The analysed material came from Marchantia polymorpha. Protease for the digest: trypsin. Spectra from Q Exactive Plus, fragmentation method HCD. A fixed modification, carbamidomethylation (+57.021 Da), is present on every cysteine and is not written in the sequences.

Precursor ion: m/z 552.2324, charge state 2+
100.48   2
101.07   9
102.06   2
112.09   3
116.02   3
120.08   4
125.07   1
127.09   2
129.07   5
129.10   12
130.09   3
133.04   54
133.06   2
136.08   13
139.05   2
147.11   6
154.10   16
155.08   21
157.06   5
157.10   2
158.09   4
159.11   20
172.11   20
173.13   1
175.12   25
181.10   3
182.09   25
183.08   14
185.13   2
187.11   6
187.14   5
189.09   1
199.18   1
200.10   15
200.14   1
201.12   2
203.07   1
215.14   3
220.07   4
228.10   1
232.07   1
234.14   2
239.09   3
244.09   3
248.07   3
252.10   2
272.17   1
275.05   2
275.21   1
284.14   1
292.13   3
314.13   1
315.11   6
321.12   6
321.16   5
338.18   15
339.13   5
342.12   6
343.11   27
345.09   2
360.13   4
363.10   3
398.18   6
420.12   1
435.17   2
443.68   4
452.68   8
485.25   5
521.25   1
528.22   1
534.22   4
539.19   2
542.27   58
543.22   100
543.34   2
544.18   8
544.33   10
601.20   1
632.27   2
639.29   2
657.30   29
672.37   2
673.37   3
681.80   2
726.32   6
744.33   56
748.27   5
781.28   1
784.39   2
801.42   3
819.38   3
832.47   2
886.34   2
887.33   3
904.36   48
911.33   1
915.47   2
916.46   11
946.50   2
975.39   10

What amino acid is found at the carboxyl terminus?
That is arginine (R).

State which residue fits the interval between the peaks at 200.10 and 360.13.
Peak-to-peak difference 160.03; matches cysteine (C) with carbamidomethylation, residue mass 160.03.

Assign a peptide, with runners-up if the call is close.
1) QACSDGFYR	99%

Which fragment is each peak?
{"parent-H2O++": 543.22, "y4": 542.27, "y6": 744.33, "immonium C(cam)": 133.04, "y7": 904.36, "y5": 657.30, "b3-NH3": 343.11, "b2-H2O": 182.09, "y1": 175.12, "a2": 172.11, "y2": 338.18, "b2": 200.10, "b2-NH3": 183.08, "immonium Y": 136.08, "y8": 975.39, "a1": 101.07, "b5-H2O": 544.18, "y7++": 452.68, "b3-H2O": 342.12, "y6-H2O": 726.32, "y2-NH3": 321.16, "y3": 485.25, "b7-H2O": 748.27, "y7-H2O++": 443.68, "y1-NH3": 158.09, "immonium F": 120.08, "internal CS-CO": 220.07, "b3": 360.13, "internal CS": 248.07, "internal CSD": 363.10, "y7-NH3": 887.33, "immonium R-NH3": 112.09, "internal CSD-H2O": 345.09, "y5-H2O": 639.29, "y7-H2O": 886.34, "internal AC": 232.07, "internal SD": 203.07, "b6-H2O": 601.20, "b8-H2O": 911.33, "internal CSDG": 420.12}

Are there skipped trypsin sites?
The peptide contains none.

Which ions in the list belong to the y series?
y1, y2, y3, y4, y5, y6, y7 and y8.

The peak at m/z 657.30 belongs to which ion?
m/z 657.30 is identified as y5, representing the last 5 residues (DGFYR), charge 1+.